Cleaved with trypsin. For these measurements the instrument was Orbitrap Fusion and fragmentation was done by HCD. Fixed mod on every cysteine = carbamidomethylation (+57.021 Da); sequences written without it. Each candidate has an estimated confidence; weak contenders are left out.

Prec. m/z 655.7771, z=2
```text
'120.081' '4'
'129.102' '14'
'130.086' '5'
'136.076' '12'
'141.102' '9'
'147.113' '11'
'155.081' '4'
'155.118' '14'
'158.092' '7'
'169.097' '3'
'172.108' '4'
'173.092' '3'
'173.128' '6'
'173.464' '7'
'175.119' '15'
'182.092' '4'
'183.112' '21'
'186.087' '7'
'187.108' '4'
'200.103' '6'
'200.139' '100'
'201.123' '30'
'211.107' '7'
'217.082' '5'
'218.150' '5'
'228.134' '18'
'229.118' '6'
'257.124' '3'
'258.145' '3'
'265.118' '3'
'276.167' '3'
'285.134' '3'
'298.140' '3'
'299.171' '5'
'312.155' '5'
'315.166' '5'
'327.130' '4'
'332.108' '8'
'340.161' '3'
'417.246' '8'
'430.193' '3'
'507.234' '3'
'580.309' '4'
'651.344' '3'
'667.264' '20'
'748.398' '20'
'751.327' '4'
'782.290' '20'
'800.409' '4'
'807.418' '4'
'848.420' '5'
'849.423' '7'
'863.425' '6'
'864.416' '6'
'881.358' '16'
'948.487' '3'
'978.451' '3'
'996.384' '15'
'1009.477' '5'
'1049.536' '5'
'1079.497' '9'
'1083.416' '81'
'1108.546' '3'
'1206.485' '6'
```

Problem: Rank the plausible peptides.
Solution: NISDVDCCATR, probability 99%

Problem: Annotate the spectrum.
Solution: a2 200.139; y9 1083.416; internal IS 201.123; internal IS-H2O 183.112; y6 782.290; y5 667.264; b2 228.134; y7 881.358; y1 175.119; y8 996.384; y1-NH3 158.092; b2-NH3 211.107; internal IS-CO 173.128; b3 315.166; internal AT-H2O 155.081; y4 507.234; b4 430.193; internal AT 173.092; b3-NH3 298.140; y2 276.167